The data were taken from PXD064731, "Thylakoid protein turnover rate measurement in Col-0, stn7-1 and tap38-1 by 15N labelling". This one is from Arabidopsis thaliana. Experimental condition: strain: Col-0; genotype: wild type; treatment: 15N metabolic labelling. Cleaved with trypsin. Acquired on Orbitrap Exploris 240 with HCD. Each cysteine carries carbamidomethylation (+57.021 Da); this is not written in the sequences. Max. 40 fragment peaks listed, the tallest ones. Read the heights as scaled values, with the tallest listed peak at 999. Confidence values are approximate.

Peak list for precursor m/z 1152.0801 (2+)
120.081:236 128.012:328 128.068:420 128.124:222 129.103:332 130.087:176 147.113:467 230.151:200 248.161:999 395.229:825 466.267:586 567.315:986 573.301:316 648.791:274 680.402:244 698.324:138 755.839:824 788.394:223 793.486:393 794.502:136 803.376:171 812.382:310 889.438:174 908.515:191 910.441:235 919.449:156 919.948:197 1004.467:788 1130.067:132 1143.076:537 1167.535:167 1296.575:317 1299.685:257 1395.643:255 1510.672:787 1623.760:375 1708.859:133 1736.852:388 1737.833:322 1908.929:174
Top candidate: SRETVSQTDYEVDLITAFTK
How sure: confident
Modified residues: none
Molecular formula: C100H159N25O37
Monoisotopic mass: 2302.1329 Da
Matched intensity: 88%
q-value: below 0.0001
Ions assigned: 147.113 is y1 +K; 248.161 is y2 +T; 395.229 is y3 +F; 466.267 is y4 +A; 567.315 is y5 +T; 680.402 is y6 +I; 793.486 is y7 +L; 908.515 is y8 +D; 1299.685 is y11 +YEV; 573.301 is b5; 788.394 is b7 +SQ; 889.438 is b8 +T; 1004.467 is b9 +D; 1167.535 is b10 +Y; 1296.575 is b11 +E; 648.791 is b11^2; 1395.643 is b12 +V; 698.324 is b12^2; 1510.672 is b13 +D; 755.839 is b13^2; 1623.760 is b14 +L; 812.382 is b14^2; 1736.852 is b15 +I; 919.449 is b16^2 +T; 1908.929 is b17 +A; 129.103 is y1-H2O; 130.087 is y1-NH3; 230.151 is y2-H2O; 803.376 is b14-H2O^2; 910.441 is b16-H2O^2; 1143.076 is precursor-H2O^2; 120.081 is immonium F; 919.948 is b16^2+i